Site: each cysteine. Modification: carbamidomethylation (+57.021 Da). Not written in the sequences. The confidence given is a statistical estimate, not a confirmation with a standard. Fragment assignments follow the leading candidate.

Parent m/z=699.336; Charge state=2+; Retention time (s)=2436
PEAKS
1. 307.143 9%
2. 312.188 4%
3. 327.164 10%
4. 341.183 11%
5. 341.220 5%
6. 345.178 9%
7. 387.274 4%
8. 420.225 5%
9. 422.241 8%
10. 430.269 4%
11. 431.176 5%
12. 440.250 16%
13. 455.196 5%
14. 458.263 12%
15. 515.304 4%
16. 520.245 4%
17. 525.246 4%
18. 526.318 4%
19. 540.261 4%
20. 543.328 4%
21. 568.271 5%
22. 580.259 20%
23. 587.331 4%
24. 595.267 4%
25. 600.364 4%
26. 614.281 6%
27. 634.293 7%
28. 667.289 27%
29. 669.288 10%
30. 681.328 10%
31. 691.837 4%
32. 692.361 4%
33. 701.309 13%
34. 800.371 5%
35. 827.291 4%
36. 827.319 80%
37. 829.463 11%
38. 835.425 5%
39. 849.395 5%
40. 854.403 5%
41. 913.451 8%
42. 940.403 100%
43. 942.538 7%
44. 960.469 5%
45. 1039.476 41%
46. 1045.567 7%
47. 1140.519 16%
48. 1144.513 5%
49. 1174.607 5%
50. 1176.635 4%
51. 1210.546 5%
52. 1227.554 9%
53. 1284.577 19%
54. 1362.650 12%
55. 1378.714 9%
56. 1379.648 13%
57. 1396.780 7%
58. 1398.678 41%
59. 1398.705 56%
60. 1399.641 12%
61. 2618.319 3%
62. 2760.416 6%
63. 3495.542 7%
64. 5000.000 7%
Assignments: 307.143 (y2 +CK); 420.225 (y3 +L); 580.259 (y4 +C); 667.289 (y5 +S); 827.319 (y6 +C); 940.403 (y7 +L); 1039.476 (y8 +V); 520.245 (y8(2+)); 1140.519 (y9 +T); 1227.554 (y10 +S); 614.281 (y10(2+)); 1284.577 (y11 +G); 458.263 (b5); 341.183 (b4-18); 440.250 (b5-18); 430.269 (a5); 345.178 (int(GSTV))
Top candidate: IGSTVLCSCLCK
Match probability: 99%
PTMs: only the fixed ones | Elemental formula: C56H100N16O19S3 | Calculated mass: 1396.6513 Da | Bonds covered: 10 of 11 | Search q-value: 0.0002 | Order not fixed by the main ion series: C11-K12

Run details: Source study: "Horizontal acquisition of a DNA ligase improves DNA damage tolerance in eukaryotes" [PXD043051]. The sample material stems from Adineta vaga. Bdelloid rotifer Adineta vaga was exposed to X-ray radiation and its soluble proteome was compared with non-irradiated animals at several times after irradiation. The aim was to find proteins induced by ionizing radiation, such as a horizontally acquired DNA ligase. Sample conditions: material: whole animal soluble protein extract. Proteins were proteolysed with trypsin. Recorded on timsTOF Pro.